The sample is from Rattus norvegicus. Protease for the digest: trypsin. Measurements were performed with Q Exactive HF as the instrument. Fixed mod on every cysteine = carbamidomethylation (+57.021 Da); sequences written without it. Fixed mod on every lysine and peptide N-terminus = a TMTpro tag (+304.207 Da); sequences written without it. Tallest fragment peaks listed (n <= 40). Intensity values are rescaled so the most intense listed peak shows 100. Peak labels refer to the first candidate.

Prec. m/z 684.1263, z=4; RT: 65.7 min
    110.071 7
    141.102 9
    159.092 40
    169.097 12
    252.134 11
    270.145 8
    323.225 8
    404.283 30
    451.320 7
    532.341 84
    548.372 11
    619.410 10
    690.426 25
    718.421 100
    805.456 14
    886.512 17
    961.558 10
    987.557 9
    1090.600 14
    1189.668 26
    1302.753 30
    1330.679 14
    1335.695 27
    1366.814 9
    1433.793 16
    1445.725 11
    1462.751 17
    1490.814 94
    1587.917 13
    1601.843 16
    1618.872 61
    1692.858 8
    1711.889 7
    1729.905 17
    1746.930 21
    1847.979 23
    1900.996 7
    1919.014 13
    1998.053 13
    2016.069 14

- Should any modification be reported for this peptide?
  No, nothing to report.

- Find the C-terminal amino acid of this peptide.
  Lysine (K).

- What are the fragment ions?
  451.320 [y1], 548.372 [y2], 805.456 [y4], 961.558 [y5], 1090.600 [y6], 1189.668 [y7], 1302.753 [y8], 1433.793 [y9], 1490.814 [y10], 1618.872 [y11], 1746.930 [y12], 1847.979 [y13], 1919.014 [y14], 2016.069 [y15], 404.283 [b1], 532.341 [b2], 718.421 [b3], 886.512 [b5], 987.557 [b6], 1601.843 [y11-NH3], 1729.905 [y12-NH3], 1900.996 [y14-H2O], 1998.053 [y15-H2O], 690.426 [a3], 141.102 [PA-CO internal], 169.097 [PA internal], 252.134 [PAT-H2O internal], 270.145 [PAT internal], 159.092 [Imm-W]

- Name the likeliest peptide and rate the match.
  VQWPATQQGMLVERPCPK
Reliability: 99%
Runners-up: none

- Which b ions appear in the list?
  b1, b2, b3, b5 and b6.

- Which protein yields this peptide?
  Adhesion G protein-coupled receptor L1 (Adgrl1, O88917), residues 488 to 505.

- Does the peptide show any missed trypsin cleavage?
  No missed sites.